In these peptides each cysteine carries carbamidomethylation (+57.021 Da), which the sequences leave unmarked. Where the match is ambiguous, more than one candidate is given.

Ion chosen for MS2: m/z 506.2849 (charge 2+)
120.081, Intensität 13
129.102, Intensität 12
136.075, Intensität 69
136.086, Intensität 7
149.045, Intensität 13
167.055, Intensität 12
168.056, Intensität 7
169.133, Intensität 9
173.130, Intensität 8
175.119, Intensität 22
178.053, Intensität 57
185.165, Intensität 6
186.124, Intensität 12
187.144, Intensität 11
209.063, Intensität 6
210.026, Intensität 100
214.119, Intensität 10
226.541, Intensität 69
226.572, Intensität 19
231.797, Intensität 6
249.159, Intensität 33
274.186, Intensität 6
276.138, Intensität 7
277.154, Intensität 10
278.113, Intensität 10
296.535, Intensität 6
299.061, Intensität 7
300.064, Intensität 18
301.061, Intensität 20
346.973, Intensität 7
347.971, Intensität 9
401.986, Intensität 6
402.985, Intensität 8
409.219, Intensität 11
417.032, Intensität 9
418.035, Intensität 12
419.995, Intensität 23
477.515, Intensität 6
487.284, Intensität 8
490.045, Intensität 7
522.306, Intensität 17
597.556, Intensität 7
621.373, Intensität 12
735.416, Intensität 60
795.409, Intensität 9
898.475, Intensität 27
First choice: IYNVLYAR (very high)
Monoisotopic mass: 1010.5549 Da
Precursor error: +0.3 ppm
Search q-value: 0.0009
From protein: Glutathione synthetase (FOMPIDRAFT_1062658, S8F109)
Protein positions: 76-83
Fragment annotation: 175.119: y1 +R | 409.219: y3 +YA | 522.306: y4 +L | 621.373: y5 +V | 735.416: y6 +N | 898.475: y7 +Y | 277.154: b2 +IY | 249.159: a2 | 136.075: Imm-Y

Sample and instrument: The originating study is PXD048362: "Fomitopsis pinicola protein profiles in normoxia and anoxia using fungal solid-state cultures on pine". Taxonomy: Fomitopsis pinicola. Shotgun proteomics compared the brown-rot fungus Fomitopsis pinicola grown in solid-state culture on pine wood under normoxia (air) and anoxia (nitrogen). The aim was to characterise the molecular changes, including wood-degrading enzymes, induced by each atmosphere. Digestion protease: trypsin. Source instrument: Orbitrap Exploris 480.